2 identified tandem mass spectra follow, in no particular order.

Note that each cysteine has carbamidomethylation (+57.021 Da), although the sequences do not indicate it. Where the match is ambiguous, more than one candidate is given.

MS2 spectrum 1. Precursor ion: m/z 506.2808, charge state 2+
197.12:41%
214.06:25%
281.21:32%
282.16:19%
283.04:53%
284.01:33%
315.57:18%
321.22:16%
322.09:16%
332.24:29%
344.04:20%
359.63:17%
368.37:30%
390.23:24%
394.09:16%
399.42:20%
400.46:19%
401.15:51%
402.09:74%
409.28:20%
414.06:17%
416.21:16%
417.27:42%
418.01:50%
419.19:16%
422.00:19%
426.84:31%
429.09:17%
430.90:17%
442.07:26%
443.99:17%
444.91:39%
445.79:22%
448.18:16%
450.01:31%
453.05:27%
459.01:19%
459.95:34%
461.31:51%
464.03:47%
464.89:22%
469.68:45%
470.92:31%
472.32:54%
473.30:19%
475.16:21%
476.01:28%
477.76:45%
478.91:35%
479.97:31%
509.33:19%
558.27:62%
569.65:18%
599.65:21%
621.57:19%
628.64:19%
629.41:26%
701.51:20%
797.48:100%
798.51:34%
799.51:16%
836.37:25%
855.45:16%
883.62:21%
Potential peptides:
1) GRPAAPASAGR isolated at M+1 (99%)
Elemental formula: C41H71N17O13
Theoretical neutral mass: 1009.5417 Da
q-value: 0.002
Explained peaks: y4 390.23; y5 461.31; y6 558.27; y7 629.41; y9 797.48; y9^2 399.42; b2 214.06; b7 621.57; b10 836.37; b2-NH3 197.12; a3 283.04; y9 13C 798.51

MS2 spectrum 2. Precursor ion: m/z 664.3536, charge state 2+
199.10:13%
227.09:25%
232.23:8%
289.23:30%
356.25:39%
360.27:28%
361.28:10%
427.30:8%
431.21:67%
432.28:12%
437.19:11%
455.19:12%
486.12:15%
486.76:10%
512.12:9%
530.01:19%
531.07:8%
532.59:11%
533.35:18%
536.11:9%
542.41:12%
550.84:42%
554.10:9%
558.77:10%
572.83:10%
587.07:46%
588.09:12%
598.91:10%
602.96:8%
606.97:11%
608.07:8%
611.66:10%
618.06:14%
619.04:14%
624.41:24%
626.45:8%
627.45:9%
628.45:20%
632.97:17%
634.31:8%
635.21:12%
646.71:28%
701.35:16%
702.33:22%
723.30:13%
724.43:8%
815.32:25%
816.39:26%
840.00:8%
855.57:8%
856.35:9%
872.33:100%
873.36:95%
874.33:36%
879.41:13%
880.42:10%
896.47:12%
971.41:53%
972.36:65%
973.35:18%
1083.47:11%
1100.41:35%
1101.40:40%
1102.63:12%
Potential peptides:
1) LIEVGNN(deam)GVAAGGR (85%)
2) LIEVGN(deam)NGVAAGGR (10%)
Too few site-determining ions to place the modification firmly.
Elemental formula: C55H94N18O20
Theoretical neutral mass: 1326.6892 Da
Explained peaks (top candidate): y2 232.23; y3 289.23; y4 360.27; y5 431.21; y7 587.07; y8 702.33; y9 816.39; y10 873.36; y11 972.36; y11^2 486.76; y12 1101.40; b2 227.09; b3 356.25; b4 455.19; b5 512.12; b6 626.45; y10-NH3 856.35; y12-H2O 1083.47; b7-H2O 723.30; b9-H2O 879.41; a2 199.10; a4 427.30; b4-H2O or y10^2 437.19; y5 13C 432.28; y7 13C 588.09; y10 13C 874.33; y11 13C 973.35

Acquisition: Species: Drosophila melanogaster. The study asks how the EGFR pathway regulates Hedgehog signalling and cytoneme behaviour in Drosophila epithelia, with a focus on the Hh co-receptor Ihog. To find Ihog-binding proteins, larvae expressing Ihog-RFP or RFP alone were lysed, the tagged proteins were pulled down with RFP-Trap beads, and the co-precipitated proteins were identified by LC-MS/MS. Proteolysis was carried out with trypsin. The fragmentation method was CID, and the measurements were made on LTQ Orbitrap Velos. MS2 resolution: low (0.5 m/z tolerance).